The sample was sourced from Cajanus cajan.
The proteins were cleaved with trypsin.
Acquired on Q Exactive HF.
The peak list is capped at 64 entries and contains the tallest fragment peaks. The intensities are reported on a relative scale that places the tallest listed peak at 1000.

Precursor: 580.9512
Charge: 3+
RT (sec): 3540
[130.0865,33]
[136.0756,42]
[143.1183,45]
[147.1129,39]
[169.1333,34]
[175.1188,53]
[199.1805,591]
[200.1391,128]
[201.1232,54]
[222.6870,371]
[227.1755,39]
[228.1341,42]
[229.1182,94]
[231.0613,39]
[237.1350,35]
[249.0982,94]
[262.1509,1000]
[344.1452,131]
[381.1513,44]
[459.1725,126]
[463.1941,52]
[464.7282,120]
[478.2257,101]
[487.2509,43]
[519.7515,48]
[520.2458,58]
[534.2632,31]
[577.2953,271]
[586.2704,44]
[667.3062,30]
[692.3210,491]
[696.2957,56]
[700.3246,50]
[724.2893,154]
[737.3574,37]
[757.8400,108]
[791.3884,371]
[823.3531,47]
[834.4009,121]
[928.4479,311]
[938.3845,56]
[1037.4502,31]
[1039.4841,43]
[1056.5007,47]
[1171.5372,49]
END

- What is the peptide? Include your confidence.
  1. LIDDLDQHVDVTDSR (high)

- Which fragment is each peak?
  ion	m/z
y1	175.1188
a2	199.1805
internal-VT	201.1232
b2	227.1755
internal-ID	229.1182
internal-DD	231.0613
internal-HV	237.1350
y2	262.1509
internal-IDD	344.1452
internal-DQH	381.1513
internal-DDLD	459.1725
y8 2+	464.7282
y4	478.2257
y9-H2O 2+	519.7515
y9-NH3 2+	520.2458
y5	577.2953
y10 2+	586.2704
y6	692.3210
y12 2+	700.3246
y13 2+	757.8400
y7	791.3884
y8	928.4479
y9-NH3	1039.4841
y9	1056.5007
y10	1171.5372

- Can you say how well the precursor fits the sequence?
  From the calculated m/z, 580.9515, an error of -0.5 ppm follows.

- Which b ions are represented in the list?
  b2.

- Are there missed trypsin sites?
  Zero.